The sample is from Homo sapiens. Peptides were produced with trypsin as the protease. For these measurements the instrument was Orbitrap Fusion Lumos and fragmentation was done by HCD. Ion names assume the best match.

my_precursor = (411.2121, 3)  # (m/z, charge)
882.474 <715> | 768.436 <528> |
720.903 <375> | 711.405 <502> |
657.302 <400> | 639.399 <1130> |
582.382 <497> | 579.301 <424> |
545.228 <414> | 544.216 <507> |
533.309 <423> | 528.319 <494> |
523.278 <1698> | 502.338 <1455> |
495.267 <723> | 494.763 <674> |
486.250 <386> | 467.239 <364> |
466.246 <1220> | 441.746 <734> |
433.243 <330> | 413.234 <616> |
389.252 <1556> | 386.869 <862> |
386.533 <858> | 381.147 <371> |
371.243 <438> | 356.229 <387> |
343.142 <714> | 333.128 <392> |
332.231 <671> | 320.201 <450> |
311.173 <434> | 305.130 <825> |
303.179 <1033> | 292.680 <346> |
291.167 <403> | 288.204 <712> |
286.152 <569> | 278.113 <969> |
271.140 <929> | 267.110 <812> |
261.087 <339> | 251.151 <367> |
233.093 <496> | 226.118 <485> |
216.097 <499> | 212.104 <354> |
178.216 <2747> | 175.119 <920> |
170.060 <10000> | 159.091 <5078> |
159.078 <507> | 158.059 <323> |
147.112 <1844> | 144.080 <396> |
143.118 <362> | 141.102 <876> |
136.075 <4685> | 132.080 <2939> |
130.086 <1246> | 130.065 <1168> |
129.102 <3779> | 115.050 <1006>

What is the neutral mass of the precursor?
1230.614 Da. Working: subtract the proton mass 1.00728 from the m/z, then multiply by 3.

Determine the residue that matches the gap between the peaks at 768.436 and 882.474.
Taking the difference yields 114.038, in agreement with asparagine (N), residue mass 114.043.

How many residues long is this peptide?
8 residues long.

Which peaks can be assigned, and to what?
147.112 y1
389.252 y2
502.338 y3
639.399 y4
320.201 y4++
768.436 y5
882.474 y6
441.746 y6++
523.278 y7++
129.102 y1-H2O
130.086 y1-NH3
371.243 y2-H2O
544.216 int. YNEH
136.075 imm. Y
159.091 imm. W

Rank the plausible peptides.
WYNEHLK[+114.0429]K (prob. 99%)

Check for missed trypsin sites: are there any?
None present.

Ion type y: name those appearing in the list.
y1, y2, y3, y4, y5, y6 and y7.

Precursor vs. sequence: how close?
From the calculated m/z, 411.2121, an error of -0.1 ppm follows.

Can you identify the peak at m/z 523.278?
Ion: y7++. m/z: 523.278. Corresponds to the last 7 residues (YNEHLKK), charge 2+.